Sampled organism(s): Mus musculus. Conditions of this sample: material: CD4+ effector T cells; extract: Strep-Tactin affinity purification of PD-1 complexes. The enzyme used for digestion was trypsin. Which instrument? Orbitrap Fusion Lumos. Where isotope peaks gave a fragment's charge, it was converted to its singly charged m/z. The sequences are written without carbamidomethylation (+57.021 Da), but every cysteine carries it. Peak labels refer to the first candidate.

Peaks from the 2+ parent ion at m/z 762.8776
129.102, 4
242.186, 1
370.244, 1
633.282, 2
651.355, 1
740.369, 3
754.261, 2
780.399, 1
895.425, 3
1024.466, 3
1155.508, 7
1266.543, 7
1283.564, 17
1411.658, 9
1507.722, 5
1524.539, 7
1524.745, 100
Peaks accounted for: y5 = 651.355, y6 +E = 780.399, y7 +D = 895.425, y8 +E = 1024.466, y9 +M = 1155.508, y10 +Q = 1283.564, y11 +K = 1411.658, b2 +LK = 242.186, b3 +Q = 370.244, y10-17 = 1266.543, y10-18(2+) = 633.282, p = 1524.745
Top hit: LKQMEDEKNSFR - 99%
Mods: none | Formula: C64H105N19O22S | Matched intensity: 88% | Bond coverage: 7 of 11 | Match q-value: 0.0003 | Protein: Myosin-9 (Myh9, Q8VDD5) | Residues: 1331-1342 | Taxon: Mus musculus | Observed mass: 1523.741 Da | Order not shown by the fragments: K8-R12